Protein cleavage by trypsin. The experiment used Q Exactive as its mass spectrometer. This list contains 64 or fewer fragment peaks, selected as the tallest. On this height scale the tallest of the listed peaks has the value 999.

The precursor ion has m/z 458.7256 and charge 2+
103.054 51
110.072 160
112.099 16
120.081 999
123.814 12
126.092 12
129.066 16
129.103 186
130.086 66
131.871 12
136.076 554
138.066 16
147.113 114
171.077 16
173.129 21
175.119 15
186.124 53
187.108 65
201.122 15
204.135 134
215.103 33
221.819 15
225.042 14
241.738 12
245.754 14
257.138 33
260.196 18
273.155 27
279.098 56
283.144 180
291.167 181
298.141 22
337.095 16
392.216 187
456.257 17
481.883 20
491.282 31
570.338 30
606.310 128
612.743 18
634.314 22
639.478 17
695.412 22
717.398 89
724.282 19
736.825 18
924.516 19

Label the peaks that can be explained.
{"y1": 147.113, "y2": 204.135, "y3": 291.167, "y4": 392.216, "y5": 491.282, "y6": 606.310, "y1-H2O": 129.103, "y1-NH3": 130.086, "y2-H2O": 186.124, "y2-NH3": 187.108, "y3-H2O": 273.155, "a2": 283.144, "internal-VT-CO": 173.129, "internal-VT": 201.122, "internal-DV": 215.103, "internal-YD": 279.098, "Imm-F": 120.081, "Imm-Y": 136.076}

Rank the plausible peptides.
FYDVTSGK
Reliability: firm, 99%

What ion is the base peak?
m/z 120.081 represents Imm-F, namely the immonium ion of phenylalanine.

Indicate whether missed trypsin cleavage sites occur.
No site was missed.

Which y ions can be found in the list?
y1, y2, y3, y4, y5 and y6.